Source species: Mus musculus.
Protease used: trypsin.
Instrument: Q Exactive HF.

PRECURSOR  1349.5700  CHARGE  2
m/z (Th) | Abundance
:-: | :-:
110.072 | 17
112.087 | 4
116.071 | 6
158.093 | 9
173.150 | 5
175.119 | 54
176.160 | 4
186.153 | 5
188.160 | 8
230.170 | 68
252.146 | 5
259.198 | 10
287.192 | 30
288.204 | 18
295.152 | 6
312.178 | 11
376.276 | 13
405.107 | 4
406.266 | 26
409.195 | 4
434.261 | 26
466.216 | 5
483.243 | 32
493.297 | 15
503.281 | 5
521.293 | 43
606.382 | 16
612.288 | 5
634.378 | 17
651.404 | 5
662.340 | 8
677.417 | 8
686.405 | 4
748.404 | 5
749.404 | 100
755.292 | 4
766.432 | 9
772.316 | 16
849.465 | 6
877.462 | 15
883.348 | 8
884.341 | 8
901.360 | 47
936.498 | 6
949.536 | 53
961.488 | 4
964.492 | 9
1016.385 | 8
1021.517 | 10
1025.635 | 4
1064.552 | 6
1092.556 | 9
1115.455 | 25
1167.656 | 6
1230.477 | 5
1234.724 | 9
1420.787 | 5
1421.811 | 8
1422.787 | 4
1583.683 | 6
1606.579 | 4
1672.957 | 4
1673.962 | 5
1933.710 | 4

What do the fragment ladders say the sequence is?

The precursor m/z of 1349.5700 at charge 2+ translates to a neutral mass of 2697.125 Da.

y series, read from the C-terminus, starting from water plus a proton (19.018):
y1 175.119: +156.101 = R
y2 312.178: +137.059 = H
y4 483.243: +171.065 = a gap that may be G + N (this step gives no order)
y5 612.288: +129.045 = E
y6 772.316: +160.028 = C(+57.02)
y7 901.360: +129.044 = E
y8 1016.385: +115.025 = D
y9 1115.455: +99.070 = V
y10 1230.477: +115.022 = D
y 1606.579: +376.102 = unidentified residues
Subtract the last y ion from the whole peptide (MH+): 1091.55 = unidentified residues

b ions, from the N-terminus, starting at a proton (1.007):
b1 287.192: +286.185 = G with the terminal +229.16
b2 434.261: +147.069 = F
b3 521.293: +87.032 = S
b4 634.378: +113.085 = L/I
b5 749.404: +115.026 = D
b6 877.462: +128.058 = Q
b7 964.492: +87.030 = S
b8 1021.517: +57.025 = G
b9 1092.556: +71.039 = A
b 1583.683: +491.127 = unidentified residues

That gives (tmt)-GFSLDQSGA<376.102>DVDEC(cam)E<171.065>HR; these steps do not settle the rest. Read L as L or I.

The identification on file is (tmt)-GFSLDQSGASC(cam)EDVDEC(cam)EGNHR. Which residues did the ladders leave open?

376.102 Da is SC(cam)E, whose residues add up to 376.105.
171.065 Da is GN, whose residues add up to 171.064.
The peptide's calculated mass is 2697.123 Da.

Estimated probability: 99%
Labelled peaks:
| m/z | ion |
|---|---|
| 175.119 | y1 |
| 312.178 | y2 |
| 483.243 | y4 |
| 612.288 | y5 |
| 772.316 | y6 |
| 901.360 | y7 |
| 1016.385 | y8 |
| 1115.455 | y9 |
| 1230.477 | y10 |
| 1606.579 | y13 |
| 287.192 | b1 |
| 434.261 | b2 |
| 521.293 | b3 |
| 634.378 | b4 |
| 749.404 | b5 |
| 877.462 | b6 |
| 964.492 | b7 |
| 1021.517 | b8 |
| 1092.556 | b9 |
| 1583.683 | b13 |
| 158.093 | y1-NH3 |
| 295.152 | y2-NH3 |
| 409.195 | y3-NH3 |
| 466.216 | y4-NH3 |
| 755.292 | y6-NH3 |
| 883.348 | y7-H2O |
| 884.341 | y7-NH3 |
| 503.281 | b3-H2O |
| 259.198 | a1 |
| 406.266 | a2 |
| 493.297 | a3 |
| 606.382 | a4 |
| 849.465 | a6 |
| 936.498 | a7 |
| 1064.552 | a9 |
| 405.107 | C(cam)ED internal |
| 110.072 | Imm-H |
| 112.087 | Imm-R-NH3 |
| 230.170 | intact tag |